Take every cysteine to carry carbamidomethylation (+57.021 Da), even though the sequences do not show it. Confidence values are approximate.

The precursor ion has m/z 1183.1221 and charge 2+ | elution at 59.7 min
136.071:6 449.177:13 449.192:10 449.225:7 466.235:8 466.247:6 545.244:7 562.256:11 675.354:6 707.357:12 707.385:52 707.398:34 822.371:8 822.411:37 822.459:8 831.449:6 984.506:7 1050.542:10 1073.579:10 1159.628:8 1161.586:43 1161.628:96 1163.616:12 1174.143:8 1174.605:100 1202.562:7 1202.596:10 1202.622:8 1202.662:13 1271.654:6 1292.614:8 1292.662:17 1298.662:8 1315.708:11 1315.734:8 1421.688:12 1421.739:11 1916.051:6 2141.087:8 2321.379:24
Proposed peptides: {"[Carbamyl]-YNQLLRIEEILDDAAVYAGR": "85%", "something unlisted": "15%"}
Calculated monoisotopic mass: 2364.2074 Da | Precursor mass error: +9.4 ppm | Cleavages seen: 11 of 19 | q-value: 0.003 | Protein match: Enolase (eno, A0A423V6L4) | Protein positions: 399-418
Ion assignments: 449.177 (b3), 466.235 (y4), 545.244 (b4-NH3), 562.256 (b4), 675.354 (b5), 707.385 (y7), 822.411 (y8), 831.449 (b6), 1050.542 (y10), 1073.579 (b8), 1163.616 (y11), 1174.605 (prec-NH3++), 1202.622 (b9), 1292.662 (y12), 1298.662 (b10-NH3), 1315.708 (b10), 1421.688 (y13)

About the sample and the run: Sample organism: Streptomyces globisporus. Proteins were proteolysed with trypsin. Instrument for these spectra: TripleTOF 5600.